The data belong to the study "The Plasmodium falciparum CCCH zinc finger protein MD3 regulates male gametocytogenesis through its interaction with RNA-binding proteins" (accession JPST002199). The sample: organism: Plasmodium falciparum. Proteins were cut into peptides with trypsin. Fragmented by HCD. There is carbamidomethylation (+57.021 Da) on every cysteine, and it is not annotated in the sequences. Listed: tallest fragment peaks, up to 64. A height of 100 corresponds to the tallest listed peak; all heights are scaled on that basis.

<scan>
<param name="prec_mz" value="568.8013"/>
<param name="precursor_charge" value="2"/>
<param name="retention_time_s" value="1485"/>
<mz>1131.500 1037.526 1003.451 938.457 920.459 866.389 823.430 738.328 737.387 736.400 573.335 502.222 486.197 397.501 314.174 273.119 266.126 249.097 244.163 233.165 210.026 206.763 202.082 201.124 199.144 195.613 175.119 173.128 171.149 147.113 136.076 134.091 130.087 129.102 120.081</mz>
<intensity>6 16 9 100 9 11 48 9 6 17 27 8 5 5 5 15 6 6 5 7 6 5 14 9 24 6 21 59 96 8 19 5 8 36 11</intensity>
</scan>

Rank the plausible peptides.
VVDSYGVIER, almost certain

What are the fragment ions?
{"imm Y": 136.08, "a(2)": 171.15, "y(1)": 175.12, "b(2)": 199.14, "b(3)": 314.17, "y(5)": 573.34, "y(6)": 736.40, "y(7)": 823.43, "y(8)": 938.46, "y(9)": 1037.53}

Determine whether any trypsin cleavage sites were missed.
Count: 0.

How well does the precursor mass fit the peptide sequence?
Calculated m/z 568.8009 implies an error of +0.6 ppm.